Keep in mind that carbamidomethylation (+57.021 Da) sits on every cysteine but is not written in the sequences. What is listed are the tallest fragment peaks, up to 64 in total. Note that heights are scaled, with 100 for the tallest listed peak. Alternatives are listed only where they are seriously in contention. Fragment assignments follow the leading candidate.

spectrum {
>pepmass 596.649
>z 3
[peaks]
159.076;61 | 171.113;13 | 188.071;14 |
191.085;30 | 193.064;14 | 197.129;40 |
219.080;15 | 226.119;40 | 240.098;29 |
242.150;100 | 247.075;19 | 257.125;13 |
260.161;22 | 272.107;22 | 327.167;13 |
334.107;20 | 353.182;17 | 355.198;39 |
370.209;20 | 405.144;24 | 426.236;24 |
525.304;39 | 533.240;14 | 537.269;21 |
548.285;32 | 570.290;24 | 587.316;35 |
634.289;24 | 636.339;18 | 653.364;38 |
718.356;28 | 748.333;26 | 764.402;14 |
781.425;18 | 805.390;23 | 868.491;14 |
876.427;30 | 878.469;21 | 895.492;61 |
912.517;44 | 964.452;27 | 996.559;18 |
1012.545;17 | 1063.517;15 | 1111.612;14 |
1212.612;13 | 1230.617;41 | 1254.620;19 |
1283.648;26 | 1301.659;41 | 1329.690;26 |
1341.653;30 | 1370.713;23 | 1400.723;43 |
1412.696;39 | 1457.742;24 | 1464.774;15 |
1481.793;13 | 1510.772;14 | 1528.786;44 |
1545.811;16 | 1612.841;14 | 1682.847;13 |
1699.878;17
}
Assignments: 159.076 -> b2, 242.150 -> y2-18, 260.161 -> y2, 272.107 -> b3-18, 334.107 -> int. SMD, 355.198 -> int. KPE, 370.209 -> y3-18, 405.144 -> b4, 426.236 -> int. PEKA, 525.304 -> int. PEKAV, 533.240 -> b5, 634.289 -> b6, 653.364 -> int. PEKAVQ, 748.333 -> b7, 876.427 -> b8, 895.492 -> y8-17, 912.517 -> y8, 1212.612 -> b11-18, 1230.617 -> b11, 1283.648 -> b12-18, 1301.659 -> b12, 1400.723 -> b13, 1481.793 -> y13-17, 1510.772 -> b14-18, 1528.786 -> b14, 1612.841 -> y14-17, 1699.878 -> y15-17
Top hit: ASMDKTNKPEKAVQQL [0.99]
Modified residues: none
Formula: C75H130N22O26S
Backbone bonds with an ion: 10 of 15
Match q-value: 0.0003
Protein match: Synaptonemal complex protein 4 (syp-4, Q9N5K3)
Precursor neutral mass: 1786.925 Da

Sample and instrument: Organism of origin: Caenorhabditis elegans. Conditions of this sample: strain: syp-4::ha(ie29); gfp::cosa-1(meIs8); genotype: HA-tagged SYP-4, GFP-tagged COSA-1; material: meiotic nuclei from germline; time: young adult (48 hours after L1); medium: peptone-enriched nematode growth medium with E. coli OP50; treatment: bait: anti-HA antibody (SYP-4::HA); extract: anti-HA immunoprecipitation, in-gel digestion. Digested with chymotrypsin.